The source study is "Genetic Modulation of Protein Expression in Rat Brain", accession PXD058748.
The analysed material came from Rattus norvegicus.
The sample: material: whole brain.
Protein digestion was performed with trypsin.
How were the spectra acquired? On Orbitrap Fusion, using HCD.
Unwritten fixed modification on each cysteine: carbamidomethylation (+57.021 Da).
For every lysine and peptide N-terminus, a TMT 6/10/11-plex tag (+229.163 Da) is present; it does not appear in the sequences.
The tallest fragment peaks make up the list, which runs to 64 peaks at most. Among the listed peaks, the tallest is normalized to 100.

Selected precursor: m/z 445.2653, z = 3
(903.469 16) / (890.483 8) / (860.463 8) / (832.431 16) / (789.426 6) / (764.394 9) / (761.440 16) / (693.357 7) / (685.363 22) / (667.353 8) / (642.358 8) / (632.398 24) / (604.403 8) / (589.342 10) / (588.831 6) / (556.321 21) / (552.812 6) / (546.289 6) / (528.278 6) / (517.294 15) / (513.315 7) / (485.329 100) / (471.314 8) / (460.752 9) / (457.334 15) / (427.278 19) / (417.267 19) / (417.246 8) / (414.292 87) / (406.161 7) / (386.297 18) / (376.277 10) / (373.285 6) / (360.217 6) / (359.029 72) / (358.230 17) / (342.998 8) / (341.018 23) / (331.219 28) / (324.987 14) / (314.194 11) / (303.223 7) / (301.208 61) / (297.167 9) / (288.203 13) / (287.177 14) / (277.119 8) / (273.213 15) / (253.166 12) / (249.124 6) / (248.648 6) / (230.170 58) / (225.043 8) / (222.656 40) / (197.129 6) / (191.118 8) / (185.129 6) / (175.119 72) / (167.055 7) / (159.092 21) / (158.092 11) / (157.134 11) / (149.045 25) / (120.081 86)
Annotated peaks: 120.081 = imm(F); 157.134 = int. LA-CO; 158.092 = y1-NH3; 175.119 = y1; 185.129 = int. LA; 222.656 = y3^2; 230.170 = intact tag; 249.124 = int. FE-CO; 273.213 = a1; 277.119 = int. FE; 287.177 = y4^2; 301.208 = b1; 314.194 = y2-NH3; 331.219 = y2; 386.297 = a2; 406.161 = int. FEE; 414.292 = b2; 427.278 = y3-NH3; 457.334 = a3; 460.752 = y7^2; 485.329 = b3; 517.294 = y8^2; 528.278 = int. EELR; 556.321 = y4-NH3; 604.403 = a4; 632.398 = b4; 685.363 = y5-NH3; 761.440 = b5; 832.431 = y6-NH3; 890.483 = b6; 903.469 = y7-NH3
Proposed peptides:
  ALAFEELRR (very strong)
Mods: only the fixed ones; Molecular formula: C57[13C]4H101N16[15N]O16; Monoisotopic mass: 1332.7717 Da; Share of listed intensity explained: 68%; Bonds covered: 8 of 8; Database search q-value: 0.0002; Observed mass: 1332.774 Da; Order not fixed by the main ion series: none